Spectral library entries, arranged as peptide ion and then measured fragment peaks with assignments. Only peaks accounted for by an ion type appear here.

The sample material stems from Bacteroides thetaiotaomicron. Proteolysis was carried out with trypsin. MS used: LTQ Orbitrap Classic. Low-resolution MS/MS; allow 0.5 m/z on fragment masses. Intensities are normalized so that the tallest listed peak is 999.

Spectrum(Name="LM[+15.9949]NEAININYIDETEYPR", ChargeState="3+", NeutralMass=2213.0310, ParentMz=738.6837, mz_array=[272.28, 435.34, 504.33, 511.79, 564.41, 596.90, 650.26, 653.36, 665.39, 688.32, 707.20, 763.89, 794.59, 816.97, 825.96, 890.35, 898.50, 909.52, 915.58, 963.19, 971.91, 1004.52, 1022.61, 1029.49, 1185.56, 1192.54], intensity_array=[375, 687, 87, 78, 168, 784, 168, 268, 274, 477, 77, 196, 149, 97, 161, 608, 89, 554, 319, 243, 999, 83, 349, 147, 82, 215], assignment=["y(2)", "y(3)", "b(4)", "y(8)++", "y(4)", "b(10)++", "y(10)++", "b(11)++", "y(5)", "b(6)", "y(11)++", "y(12)++", "y(6)", "b(14)-H2O++", "b(14)++", "b(15)++", "b(8)-NH3", "y(7)", "b(8)", "b(16)-H2O++", "b(16)++", "y(8)-H2O", "y(8)", "b(9)", "y(9)", "b(10)"])
Certainty: 0.99

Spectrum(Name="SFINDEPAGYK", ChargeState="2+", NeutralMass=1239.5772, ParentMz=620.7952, mz_array=[207.13, 235.05, 348.17, 367.30, 434.27, 444.26, 462.30, 503.88, 535.37, 577.38, 664.40, 706.28, 779.37, 893.43, 1006.48, 1094.58], intensity_array=[237, 262, 109, 59, 79, 69, 67, 658, 482, 177, 284, 116, 322, 999, 641, 117], assignment=["a(2)", "b(2)", "b(3)", "y(3)", "a(4)", "b(4)-H2O", "b(4)", "y(9)++", "y(5)", "b(5) or y(10)++", "y(6)", "b(6)", "y(7)", "y(8)", "y(9)", "b(10)"])
Certainty: 0.99

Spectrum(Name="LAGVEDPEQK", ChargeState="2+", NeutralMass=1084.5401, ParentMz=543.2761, mz_array=[185.20, 242.11, 275.17, 313.29, 341.20, 451.27, 470.43, 486.68, 501.32, 534.40, 567.23, 585.32, 616.38, 727.45, 745.36, 811.51, 901.46, 902.54, 939.45, 972.55], intensity_array=[76, 71, 40, 178, 176, 76, 100, 95, 385, 321, 30, 190, 287, 34, 999, 54, 743, 25, 110, 38], assignment=["b(2)", "b(3)", "y(2)", "a(4)", "b(4)", "y(8)++", "b(5)", "y(9)++", "y(4)", "parent-H2O++", "b(6)-H2O", "b(6)", "y(5)", "y(6)-H2O", "y(6)", "b(8)", "y(8)", "y(8) isotope", "b(9)", "y(9)"])
Certainty: 0.99

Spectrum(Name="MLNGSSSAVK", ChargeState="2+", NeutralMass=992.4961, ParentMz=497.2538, mz_array=[217.12, 245.06, 359.19, 375.25, 431.93, 488.14, 578.39, 635.42, 732.48, 749.47, 750.50, 830.37, 847.44, 862.51, 863.53], intensity_array=[244, 193, 47, 36, 29, 303, 53, 190, 40, 999, 73, 21, 33, 95, 12], assignment=["a(2)", "b(2)", "b(3)", "y(8)++", "y(9)++", "parent-H2O++", "y(6)", "y(7)", "y(8)-NH3", "y(8)", "y(8) isotope", "b(9)-NH3", "b(9)", "y(9)", "y(9) isotope"])
Certainty: 0.99